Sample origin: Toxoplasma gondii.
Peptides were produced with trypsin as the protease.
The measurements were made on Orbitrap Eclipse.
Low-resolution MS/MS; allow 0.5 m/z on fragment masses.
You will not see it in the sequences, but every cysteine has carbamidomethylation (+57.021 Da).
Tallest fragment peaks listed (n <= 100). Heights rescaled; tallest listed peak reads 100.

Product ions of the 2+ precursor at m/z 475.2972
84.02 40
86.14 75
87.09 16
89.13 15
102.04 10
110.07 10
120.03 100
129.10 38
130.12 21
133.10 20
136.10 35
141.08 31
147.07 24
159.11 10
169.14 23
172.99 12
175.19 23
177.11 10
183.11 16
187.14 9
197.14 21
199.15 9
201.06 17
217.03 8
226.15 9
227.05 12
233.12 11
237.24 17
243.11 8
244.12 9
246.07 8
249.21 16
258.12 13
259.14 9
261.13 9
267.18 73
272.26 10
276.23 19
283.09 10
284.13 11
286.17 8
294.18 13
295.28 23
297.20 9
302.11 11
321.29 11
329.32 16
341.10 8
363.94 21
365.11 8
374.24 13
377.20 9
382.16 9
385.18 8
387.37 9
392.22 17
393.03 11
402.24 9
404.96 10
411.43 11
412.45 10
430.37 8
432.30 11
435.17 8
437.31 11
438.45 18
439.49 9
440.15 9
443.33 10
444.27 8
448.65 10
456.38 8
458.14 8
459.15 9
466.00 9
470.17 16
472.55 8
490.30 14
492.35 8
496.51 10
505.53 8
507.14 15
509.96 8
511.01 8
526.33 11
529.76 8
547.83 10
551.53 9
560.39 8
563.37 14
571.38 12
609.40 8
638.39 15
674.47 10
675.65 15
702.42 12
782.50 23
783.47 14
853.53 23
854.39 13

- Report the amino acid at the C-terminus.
  It is lysine (K).

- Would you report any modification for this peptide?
  None.

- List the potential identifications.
  KFAIPVFK, probability 99%

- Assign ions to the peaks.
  {"y_1": 147.07, "y_2": 294.18, "y_4": 490.30, "y_6": 674.47, "b_2": 276.23, "y_1-H2O": 129.10, "b_2-H2O": 258.12, "b_6-H2O": 638.39, "Imm-L/I": 86.14, "Imm-F": 120.03}